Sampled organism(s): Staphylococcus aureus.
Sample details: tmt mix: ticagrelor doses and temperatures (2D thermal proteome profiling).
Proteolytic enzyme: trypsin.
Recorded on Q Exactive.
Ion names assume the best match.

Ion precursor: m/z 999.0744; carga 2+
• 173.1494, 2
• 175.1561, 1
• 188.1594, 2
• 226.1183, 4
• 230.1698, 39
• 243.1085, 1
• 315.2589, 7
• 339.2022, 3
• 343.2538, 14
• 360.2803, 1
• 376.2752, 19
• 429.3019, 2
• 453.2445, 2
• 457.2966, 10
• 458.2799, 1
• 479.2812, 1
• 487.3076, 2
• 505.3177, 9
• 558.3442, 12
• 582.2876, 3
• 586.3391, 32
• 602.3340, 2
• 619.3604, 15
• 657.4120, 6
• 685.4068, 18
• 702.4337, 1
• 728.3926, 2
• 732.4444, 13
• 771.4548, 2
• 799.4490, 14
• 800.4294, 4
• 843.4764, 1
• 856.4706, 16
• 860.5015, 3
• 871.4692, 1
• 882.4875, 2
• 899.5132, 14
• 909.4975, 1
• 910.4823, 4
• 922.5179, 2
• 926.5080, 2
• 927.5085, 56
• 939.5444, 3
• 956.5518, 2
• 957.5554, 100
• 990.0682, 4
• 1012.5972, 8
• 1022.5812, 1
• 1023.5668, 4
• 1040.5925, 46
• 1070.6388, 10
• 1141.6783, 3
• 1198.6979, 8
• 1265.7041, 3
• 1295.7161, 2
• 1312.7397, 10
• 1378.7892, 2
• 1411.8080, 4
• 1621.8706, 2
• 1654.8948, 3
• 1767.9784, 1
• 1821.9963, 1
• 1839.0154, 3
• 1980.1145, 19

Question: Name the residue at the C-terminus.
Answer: Lysine (K)

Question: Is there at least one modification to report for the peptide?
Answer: Yes. Modification list: a TMT 6/10/11-plex tag on the N-terminus and a TMT 6/10/11-plex tag on K14.

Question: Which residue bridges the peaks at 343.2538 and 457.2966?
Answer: The gap amounts to 114.0428; the matching residue is asparagine (N) at residue mass 114.0429.

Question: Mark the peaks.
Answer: y1 +K[+229.1629] (376.2752), y2 +E (505.3177), y3 +N (619.3604), y4 +L (732.4444), y5 +Q (860.5015), y6 +P (957.5554), y7 +I (1070.6388), y8 +A (1141.6783), y9 +G (1198.6979), y10 +N (1312.7397), y11 +V (1411.8080), y13 +NE (1654.8948), b1 +[+229.1629]-L (343.2538), b2 +N (457.2966), b3 +E (586.3391), b4 +V (685.4068), b5 +N (799.4490), b6 +G (856.4706), b7 +A (927.5085), b8 +I (1040.5925), b10 +PQ (1265.7041), b11 +L (1378.7892), b13 +NE (1621.8706), y2-H2O (487.3076), y3-NH3 (602.3340), y5-NH3 (843.4764), y6-H2O (939.5444), y10-NH3 (1295.7161), b7-H2O (909.4975), b7-NH3 (910.4823), b8-H2O (1022.5812), b8-NH3 (1023.5668), a1 (315.2589), a2 (429.3019), a3 (558.3442), a4 (657.4120), a5 (771.4548), a7 (899.5132), a8 (1012.5972), precursor-H2O^2 (990.0682), int. PQ (226.1183), int. NGA (243.1085), int. IPQ (339.2022), int. PQLN (453.2445), int. PQLNE (582.2876), cleaved tag (230.1698)

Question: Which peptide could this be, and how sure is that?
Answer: [+229.1629]-LNEVNGAIPQLNEK[+229.1629]
ID confidence: 0.99

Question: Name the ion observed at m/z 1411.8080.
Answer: m/z 1411.8080, ion y11, the last 11 residues (VNGAIPQLNEK), charge 1+.

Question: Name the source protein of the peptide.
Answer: YhgE/Pip C-terminal domain protein (BN1321_430022, A0A0U1MUY4), residues 248 to 261 (other genes whose proteins hold it: 16).

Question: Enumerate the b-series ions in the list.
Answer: b1, b2, b3, b4, b5, b6, b7, b8, b10, b11 and b13.